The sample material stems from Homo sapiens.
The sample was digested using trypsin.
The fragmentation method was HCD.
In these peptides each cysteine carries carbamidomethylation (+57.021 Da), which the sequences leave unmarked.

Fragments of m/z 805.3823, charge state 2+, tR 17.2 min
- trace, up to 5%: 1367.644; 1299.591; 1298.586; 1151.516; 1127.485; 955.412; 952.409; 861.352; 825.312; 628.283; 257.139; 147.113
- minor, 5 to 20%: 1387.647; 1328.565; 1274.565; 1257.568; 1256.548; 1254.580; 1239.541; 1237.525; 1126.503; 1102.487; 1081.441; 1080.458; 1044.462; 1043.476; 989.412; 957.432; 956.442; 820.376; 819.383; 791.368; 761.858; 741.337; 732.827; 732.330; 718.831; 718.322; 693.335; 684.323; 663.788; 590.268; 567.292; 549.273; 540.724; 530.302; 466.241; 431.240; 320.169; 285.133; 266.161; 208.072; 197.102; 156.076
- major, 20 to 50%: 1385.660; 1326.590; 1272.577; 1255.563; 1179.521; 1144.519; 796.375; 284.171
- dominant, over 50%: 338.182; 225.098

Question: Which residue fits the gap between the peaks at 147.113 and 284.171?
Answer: Difference 137.058, in line with histidine (H) (residue mass 137.059).

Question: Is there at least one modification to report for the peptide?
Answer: No, nothing to report.

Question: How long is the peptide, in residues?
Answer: 13 residues long.

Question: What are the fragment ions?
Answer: y1 = 147.113; a2 = 197.102; b2 = 225.098; int. FH-CO = 257.139; y2-H2O = 266.161; y2 = 284.171; int. FH = 285.133; b3-H2O = 320.169; b3 = 338.182; y3 = 431.240; b4 = 466.241; y4 = 530.302; b9++ = 540.724; b5-H2O = 549.273; b5 = 567.292; b10++ = 590.268; y10-NH3++ = 628.283; y11-H2O++ = 684.323; y11++ = 693.335; b12++ = 732.330; b12++ iso1 = 732.827; y12++ = 761.858; prec-H2O++ = 796.375; y6 = 819.383; y7 = 956.442; y8 = 1043.476; b9 = 1080.458; y9-H2O = 1126.503; y9-NH3 = 1127.485; y9 = 1144.519; b10 = 1179.521; y10-H2O = 1254.580; y10-NH3 = 1255.563; y10 = 1272.577; a11 = 1298.586; a11 iso1 = 1299.591; b11 = 1326.590; y11-H2O = 1367.644; y11 = 1385.660

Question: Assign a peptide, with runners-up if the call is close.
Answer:
  SHIQTSHCEVFHK, probability 99%

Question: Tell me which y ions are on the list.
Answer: y1, y2, y3, y4, y6, y7, y8, y9, y10, y11 and y12.

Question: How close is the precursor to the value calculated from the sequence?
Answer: Compared with the calculated m/z (805.3806), the error amounts to +2.1 ppm.

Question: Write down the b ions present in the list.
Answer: b2, b3, b4, b5, b9, b10, b11 and b12.